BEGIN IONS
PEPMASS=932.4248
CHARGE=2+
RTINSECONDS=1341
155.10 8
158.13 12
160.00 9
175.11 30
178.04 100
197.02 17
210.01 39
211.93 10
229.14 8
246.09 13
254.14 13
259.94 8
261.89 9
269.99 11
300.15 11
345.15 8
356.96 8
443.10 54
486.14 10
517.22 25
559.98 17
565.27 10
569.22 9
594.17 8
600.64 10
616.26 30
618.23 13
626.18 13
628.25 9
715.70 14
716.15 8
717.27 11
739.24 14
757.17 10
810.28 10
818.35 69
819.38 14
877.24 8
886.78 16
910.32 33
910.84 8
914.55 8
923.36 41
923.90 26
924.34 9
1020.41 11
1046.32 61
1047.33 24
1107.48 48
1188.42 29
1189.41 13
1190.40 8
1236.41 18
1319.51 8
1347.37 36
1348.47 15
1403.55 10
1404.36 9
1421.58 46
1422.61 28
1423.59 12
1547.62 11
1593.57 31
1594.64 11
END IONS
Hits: {"[Carbamidomethyl]-GRGDGQESSDTAETVAAR": "fair"}
Matched peaks:
175.11,y1
229.14,y2-NH3
246.09,y2
254.14,b2-NH3
300.15,a3 or y3-NH3
443.10,b4
517.22,y5
628.25,b6 or y6-H2O
717.27,y7
739.24,b7-H2O
757.17,b7
818.35,y8
819.38,y8 iso1
923.36,p-H2O++
1020.41,y10
1046.32,b10
1047.33,b10 iso1
1107.48,y11
1236.41,y12
1319.51,a13
1347.37,b13
1348.47,b13 iso1
1403.55,y14-H2O
1404.36,y14-H2O iso1
1421.58,y14
1422.61,y14 iso1
1547.62,b15
1593.57,y16
1594.64,y16 iso1

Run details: The protein sample was treated with trypsin for digestion. Ions fragmented via HCD. Low-resolution MS/MS; allow 0.5 m/z on fragment masses.